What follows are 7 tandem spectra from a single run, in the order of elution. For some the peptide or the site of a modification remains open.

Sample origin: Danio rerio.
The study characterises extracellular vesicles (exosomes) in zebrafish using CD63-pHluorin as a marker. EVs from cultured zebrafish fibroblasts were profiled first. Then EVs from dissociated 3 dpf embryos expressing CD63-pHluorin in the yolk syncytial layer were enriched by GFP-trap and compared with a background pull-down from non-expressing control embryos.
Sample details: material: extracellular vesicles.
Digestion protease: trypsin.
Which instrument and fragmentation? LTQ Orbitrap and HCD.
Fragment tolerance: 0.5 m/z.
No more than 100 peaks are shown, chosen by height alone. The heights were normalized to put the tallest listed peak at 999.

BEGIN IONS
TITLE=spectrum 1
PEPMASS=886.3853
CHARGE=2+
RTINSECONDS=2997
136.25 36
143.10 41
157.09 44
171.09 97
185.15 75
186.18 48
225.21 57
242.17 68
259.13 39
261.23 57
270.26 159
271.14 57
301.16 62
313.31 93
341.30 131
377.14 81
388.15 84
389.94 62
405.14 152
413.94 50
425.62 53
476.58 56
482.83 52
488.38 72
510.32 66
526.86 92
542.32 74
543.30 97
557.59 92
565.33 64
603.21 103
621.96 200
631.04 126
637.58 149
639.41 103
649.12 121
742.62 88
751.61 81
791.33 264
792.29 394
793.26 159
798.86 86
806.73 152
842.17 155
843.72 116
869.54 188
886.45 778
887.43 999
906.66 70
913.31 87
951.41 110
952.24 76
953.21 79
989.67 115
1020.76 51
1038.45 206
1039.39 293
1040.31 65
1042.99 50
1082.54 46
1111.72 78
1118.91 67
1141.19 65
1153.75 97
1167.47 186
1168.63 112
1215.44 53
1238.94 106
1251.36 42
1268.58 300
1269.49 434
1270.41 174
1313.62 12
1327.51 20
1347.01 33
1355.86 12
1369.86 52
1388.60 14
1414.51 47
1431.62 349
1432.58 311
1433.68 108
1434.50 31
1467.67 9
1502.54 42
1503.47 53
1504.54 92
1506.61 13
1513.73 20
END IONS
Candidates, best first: {"VGLAYTESC(cam)PEC(cam)TER": "99%"}
Modifications: carbamidomethylation on C9 and carbamidomethylation on C12 | Formula: C72H114N20O28S2 | Cleavages seen: 10 of 14 | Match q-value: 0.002 | Specificity: one end was not made by the enzyme | Residues whose order the peaks leave open: V1-G2, P10-E11, T13-R15
Assigned peaks: y3 (405.14), y4 (565.33), y6 (791.33), y7 (951.41), y8 (1038.45), y9 (1167.47), y10 (1268.58), y11 (1431.62), y12 (1502.54), b2 (157.09), b3 (270.26), b4 (341.30), a3 (242.17), a4 (313.31), Y immonium (136.25), y7 13C (952.24), y9 13C (1168.63), y11 13C (1432.58)

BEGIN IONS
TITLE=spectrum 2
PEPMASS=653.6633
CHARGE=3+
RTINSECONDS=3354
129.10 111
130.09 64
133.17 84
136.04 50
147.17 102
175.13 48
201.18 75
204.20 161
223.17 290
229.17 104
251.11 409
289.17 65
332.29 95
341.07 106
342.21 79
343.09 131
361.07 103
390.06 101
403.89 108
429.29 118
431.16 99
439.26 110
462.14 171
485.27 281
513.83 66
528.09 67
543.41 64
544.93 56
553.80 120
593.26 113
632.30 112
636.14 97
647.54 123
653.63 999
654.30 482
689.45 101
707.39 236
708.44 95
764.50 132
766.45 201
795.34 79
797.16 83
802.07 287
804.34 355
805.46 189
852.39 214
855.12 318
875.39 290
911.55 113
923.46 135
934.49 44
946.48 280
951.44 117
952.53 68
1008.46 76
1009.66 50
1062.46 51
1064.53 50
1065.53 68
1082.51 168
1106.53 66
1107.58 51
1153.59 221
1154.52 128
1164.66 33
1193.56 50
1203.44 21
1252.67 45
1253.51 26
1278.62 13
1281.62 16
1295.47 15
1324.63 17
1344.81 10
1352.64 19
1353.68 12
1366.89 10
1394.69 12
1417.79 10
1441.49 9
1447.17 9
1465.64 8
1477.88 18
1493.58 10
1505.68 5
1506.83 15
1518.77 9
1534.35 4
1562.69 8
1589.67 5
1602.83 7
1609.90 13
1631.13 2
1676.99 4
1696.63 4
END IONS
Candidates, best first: {"HLVENNVAMVH(cam)DDAPLK": "60%", "HLVENNVAMVHD(cam)DAPLK": "10%", "anything else": "30%"}
Same sequence; the site is what is uncertain.
Assigned peaks for the leading candidate: y1 (147.17), y5 (543.41), y7 (852.39), y8 (951.44), y9 (1082.51), y10 (1153.59), y11 (1252.67), y14 (1609.90), y15++ (855.12), y16++ (911.55), b2 (251.11), b5 (593.26), b6 (707.39), b7++ (403.89), b8++ (439.26), b9 (1008.46), b13++ (766.45), b14 (1602.83), b14++ (802.07), y1-H2O (129.10), y8-NH3 (934.49), y9-H2O (1064.53), y9-NH3 (1065.53), a2 (223.17), b6 13C (708.44), y8 13C (952.53), y10 13C (1154.52), y11 13C (1253.51)

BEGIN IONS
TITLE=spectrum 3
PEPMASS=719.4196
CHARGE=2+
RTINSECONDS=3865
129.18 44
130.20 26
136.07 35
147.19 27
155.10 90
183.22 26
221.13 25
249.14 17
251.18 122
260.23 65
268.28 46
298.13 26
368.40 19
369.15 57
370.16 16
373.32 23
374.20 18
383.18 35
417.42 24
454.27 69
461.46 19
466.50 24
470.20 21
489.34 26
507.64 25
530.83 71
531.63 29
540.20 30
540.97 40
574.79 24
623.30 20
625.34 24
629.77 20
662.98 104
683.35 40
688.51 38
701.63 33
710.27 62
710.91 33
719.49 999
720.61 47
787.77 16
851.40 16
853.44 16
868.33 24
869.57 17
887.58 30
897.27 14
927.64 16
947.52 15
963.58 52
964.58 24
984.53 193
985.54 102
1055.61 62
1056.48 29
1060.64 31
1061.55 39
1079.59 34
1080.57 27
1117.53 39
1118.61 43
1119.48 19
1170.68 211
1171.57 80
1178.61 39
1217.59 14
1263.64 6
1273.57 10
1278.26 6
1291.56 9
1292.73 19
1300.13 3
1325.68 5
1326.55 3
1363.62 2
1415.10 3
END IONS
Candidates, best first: {"(+26)-IKDAPAQTVEVLK": "80%", "anything else": "20%"}
Assigned peaks: y1 (147.19), y2 (260.23), y6 (688.51), y8 (887.58), y9 (984.53), y10 (1055.61), y11 (1170.68), b2 (268.28), b3 (383.18), b4 (454.27), b8 (851.40), b10 (1079.59), b11 (1178.61), b12 (1291.56), y1-H2O (129.18), b2-NH3 (251.18), b10-H2O (1061.55), precursor-H2O++ (710.27), y9 13C (985.54), y10 13C (1056.48), b10 13C (1080.57), y11 13C (1171.57)

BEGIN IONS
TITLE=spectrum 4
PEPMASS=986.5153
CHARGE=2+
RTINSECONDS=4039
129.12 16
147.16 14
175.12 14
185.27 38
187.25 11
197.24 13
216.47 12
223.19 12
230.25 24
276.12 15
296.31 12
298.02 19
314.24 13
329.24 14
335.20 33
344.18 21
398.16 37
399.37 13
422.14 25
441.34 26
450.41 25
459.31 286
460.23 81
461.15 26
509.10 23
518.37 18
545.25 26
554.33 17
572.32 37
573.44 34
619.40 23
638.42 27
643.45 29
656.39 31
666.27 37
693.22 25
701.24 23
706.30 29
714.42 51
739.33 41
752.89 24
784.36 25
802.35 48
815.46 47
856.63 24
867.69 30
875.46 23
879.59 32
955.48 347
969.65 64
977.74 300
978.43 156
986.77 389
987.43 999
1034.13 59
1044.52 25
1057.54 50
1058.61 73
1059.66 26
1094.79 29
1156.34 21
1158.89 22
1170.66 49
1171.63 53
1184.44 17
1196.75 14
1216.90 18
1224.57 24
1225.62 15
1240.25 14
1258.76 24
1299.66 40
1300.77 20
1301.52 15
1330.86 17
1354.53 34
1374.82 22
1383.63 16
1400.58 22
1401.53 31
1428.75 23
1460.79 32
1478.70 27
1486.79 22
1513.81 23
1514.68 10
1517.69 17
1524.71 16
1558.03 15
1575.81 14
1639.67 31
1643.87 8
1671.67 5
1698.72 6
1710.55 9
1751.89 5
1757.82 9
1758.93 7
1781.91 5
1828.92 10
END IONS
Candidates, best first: {"(ac)-ATNSEKEIELTAALPSQK": "85%", "anything else": "15%"}
Modifications: acetylation on the N-terminus | Formula: C84H142N22O32 | Cleavages seen: 13 of 17 | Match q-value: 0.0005 | Residues whose order the peaks leave open: A1-T2, S4-E5, P15-Q17
Assigned peaks: y1 (147.16), y4 (459.31), y5 (572.32), y6 (643.45), y7 (714.42), y8 (815.46), y10 (1057.54), y11 (1170.66), y12 (1299.66), y15 (1643.87), y16++ (879.59), b3 (329.24), b5 (545.25), b7 (802.35), b9 (1044.52), b13 (1400.58), b14 (1513.81), y1-H2O (129.12), y3-H2O (344.18), y5-H2O (554.33), b4-H2O (398.16), b7-H2O (784.36), b13-NH3 (1383.63), precursor-H2O++ (977.74), precursor-NH3++ (978.43), y4 13C (460.23), y12 13C (1300.77), b14 13C (1514.68)

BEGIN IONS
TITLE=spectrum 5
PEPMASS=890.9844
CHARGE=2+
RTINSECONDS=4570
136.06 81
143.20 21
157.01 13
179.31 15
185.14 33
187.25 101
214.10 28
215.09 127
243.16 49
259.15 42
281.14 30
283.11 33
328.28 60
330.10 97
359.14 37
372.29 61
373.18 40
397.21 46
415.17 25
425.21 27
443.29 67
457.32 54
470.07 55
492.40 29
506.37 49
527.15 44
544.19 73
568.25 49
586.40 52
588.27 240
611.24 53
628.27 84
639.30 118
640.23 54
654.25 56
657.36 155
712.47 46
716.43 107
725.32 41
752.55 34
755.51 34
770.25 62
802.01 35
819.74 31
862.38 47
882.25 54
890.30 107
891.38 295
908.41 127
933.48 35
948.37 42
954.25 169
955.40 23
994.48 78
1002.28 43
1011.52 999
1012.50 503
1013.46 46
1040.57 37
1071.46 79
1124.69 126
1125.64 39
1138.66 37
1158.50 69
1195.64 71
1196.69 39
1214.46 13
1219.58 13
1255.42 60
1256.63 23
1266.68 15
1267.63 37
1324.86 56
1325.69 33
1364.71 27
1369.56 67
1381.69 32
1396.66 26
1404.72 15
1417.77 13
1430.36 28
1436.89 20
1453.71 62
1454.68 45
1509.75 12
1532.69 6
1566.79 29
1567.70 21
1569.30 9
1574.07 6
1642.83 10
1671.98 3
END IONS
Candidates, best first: {"TIIEEAIPMATGPK(cam)PR": "65%", "anything else": "35%"}
Assigned peaks: y5 (611.24), y6 (712.47), y9 (1011.52), y9++ (506.37), y10 (1124.69), y11 (1195.64), y13 (1453.71), y14 (1566.79), b2 (215.09), b3 (328.28), b5 (586.40), b6 (657.36), b14 (1509.75), y9-NH3 (994.48), b5-H2O (568.25), b6-H2O (639.30), a2 (187.25), b6-H2O 13C (640.23), y9 13C (1012.50), y10 13C (1125.64), y11 13C (1196.69), y13 13C (1454.68), y14 13C (1567.70)

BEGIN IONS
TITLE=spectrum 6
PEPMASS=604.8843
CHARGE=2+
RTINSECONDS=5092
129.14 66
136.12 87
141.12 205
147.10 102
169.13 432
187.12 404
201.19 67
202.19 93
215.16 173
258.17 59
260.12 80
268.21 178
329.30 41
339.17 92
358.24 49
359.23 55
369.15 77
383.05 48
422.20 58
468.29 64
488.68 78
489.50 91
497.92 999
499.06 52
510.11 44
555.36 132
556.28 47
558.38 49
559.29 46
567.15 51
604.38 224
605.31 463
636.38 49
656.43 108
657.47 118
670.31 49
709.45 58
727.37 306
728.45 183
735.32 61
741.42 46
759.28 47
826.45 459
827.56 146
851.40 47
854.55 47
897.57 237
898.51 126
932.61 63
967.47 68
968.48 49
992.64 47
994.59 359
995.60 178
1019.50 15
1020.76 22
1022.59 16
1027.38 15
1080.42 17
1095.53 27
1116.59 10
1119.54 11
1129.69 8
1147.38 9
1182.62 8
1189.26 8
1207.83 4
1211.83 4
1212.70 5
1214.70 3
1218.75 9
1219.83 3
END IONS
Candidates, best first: {"TLPAVATPVVLK": "99%"}
Modifications: none | Formula: C57H101N13O15 | Cleavages seen: 9 of 11 | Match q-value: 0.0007 | Specificity: one end was not made by the enzyme | Residues whose order the peaks leave open: T1-L2, P8-V9
Assigned peaks: y1 (147.10), y2 (260.12), y3 (359.23), y5 (555.36), y6 (656.43), y7 (727.37), y8 (826.45), y9 (897.57), y10 (994.59), y10++ (497.92), b2 (215.16), y1-H2O (129.14), y7-H2O (709.45), b7-H2O (636.38), a2 (187.12), y5 13C (556.28), y7 13C (728.45), y8 13C (827.56), y9 13C (898.51), y10 13C (995.60)

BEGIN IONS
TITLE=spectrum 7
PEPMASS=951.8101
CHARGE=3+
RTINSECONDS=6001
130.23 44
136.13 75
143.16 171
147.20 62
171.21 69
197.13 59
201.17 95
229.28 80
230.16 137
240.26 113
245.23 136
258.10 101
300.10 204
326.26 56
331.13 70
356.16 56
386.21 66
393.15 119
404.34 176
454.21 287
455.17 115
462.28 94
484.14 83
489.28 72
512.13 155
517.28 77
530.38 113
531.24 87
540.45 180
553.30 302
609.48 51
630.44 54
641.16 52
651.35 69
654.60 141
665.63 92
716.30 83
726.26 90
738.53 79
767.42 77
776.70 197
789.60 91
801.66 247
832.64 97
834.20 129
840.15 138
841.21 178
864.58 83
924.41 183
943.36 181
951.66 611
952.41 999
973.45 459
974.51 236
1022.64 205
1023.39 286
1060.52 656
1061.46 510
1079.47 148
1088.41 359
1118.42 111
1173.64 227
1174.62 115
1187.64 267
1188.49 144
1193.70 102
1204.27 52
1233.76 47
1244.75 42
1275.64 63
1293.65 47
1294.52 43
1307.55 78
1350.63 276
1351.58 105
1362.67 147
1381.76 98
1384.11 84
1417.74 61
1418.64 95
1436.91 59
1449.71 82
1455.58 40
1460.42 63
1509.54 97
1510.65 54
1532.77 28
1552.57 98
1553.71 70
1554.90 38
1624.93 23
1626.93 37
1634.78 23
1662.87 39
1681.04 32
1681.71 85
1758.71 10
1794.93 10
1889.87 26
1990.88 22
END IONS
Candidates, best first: {"(cam)-ISLEHTGQVGLDEDEISGDGNLLGSIK": "70%", "ISLEH(cam)TGQVGLDEDEISGDGNLLGSIK": "10%", "anything else": "20%"}
Same sequence; the site is what is uncertain.
Assigned peaks for the leading candidate: y1 (147.20), y4 (404.34), y5 (517.28), y6 (630.44), y8 (801.66), y10 (973.45), y11 (1060.52), y12 (1173.64), y14 (1417.74), b1 (171.21), b2 (258.10), b6 (738.53), b8++ (462.28), b9 (1022.64), b9++ (512.13), b10 (1079.47), b10++ (540.45), b12 (1307.55), b12++ (654.60), b14++ (776.70), b15++ (841.21), y4-H2O (386.21), b2-H2O (240.26), b13-H2O (1418.64), b15-H2O (1662.87), a1 (143.16), a2 (230.16), y10 13C (974.51), y11 13C (1061.46)